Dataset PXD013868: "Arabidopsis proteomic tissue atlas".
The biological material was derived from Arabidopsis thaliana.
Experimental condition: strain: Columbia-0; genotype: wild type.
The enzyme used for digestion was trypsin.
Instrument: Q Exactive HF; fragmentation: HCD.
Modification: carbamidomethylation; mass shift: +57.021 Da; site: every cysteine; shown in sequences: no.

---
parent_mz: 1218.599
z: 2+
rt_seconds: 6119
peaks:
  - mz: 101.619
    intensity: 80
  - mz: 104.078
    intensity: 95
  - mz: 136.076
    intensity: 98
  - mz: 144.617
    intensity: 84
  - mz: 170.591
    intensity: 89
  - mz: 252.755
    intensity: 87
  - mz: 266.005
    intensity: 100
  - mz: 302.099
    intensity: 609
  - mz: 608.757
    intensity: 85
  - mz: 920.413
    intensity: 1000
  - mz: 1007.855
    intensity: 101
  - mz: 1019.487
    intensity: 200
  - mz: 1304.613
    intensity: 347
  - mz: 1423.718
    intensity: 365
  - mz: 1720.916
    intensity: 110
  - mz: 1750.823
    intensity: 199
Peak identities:
302.099 → internal DGE
920.413 → y8
1019.487 → y9
1304.613 → b13
1750.823 → y16
Sequence: LGSEVTVVEFAGDIVPSM[+15.9949]DGEIR (confidence 0.60); anything else (confidence 0.40)
Precursor neutral mass: 2435.183 Da